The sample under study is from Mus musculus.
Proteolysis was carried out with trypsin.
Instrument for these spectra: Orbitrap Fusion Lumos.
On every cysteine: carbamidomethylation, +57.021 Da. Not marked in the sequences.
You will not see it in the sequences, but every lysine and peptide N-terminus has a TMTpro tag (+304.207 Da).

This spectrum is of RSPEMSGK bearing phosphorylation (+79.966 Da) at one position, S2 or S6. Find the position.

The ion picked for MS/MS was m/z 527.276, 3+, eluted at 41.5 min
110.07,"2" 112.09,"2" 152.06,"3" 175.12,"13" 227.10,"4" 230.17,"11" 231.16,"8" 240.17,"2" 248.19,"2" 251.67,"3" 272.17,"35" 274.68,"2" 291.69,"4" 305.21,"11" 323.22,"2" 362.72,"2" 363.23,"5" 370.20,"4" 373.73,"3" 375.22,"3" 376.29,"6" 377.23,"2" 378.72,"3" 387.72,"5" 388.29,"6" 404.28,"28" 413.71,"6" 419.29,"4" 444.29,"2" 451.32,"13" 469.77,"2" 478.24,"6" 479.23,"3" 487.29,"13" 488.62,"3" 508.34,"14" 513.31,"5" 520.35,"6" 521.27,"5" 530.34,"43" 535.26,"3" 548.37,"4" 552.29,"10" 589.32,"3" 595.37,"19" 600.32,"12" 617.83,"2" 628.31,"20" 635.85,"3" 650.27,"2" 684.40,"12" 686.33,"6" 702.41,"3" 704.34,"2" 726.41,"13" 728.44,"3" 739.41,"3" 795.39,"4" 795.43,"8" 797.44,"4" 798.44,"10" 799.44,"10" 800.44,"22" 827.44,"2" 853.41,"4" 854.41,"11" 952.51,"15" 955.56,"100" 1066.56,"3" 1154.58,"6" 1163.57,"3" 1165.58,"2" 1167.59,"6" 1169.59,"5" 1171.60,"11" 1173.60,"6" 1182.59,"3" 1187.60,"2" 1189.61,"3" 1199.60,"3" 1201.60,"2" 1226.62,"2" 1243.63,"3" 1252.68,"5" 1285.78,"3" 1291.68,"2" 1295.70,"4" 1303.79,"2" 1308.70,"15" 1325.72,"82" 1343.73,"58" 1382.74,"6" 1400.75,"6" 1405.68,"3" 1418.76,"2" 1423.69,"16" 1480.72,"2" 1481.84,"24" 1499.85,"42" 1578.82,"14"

Evidence: y3 at 595.37, b2 at 628.31 and y6 at 952.51. Fits S2. Does not fit S6. The site is S2, and the peptide is written RS[Phospho]PEMSGK.

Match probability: 99%
Annotation:
451.32,y1
508.34,y2
595.37,y3
726.41,y4
952.51,y6
231.16,b1(2+)
628.31,b2
854.41,b4
530.34,b2-H3PO4
378.72,b4-H3PO4(2+)
600.32,a2
521.27,precursor-H2O(3+)
112.09,imm R-NH3
305.21,tag ion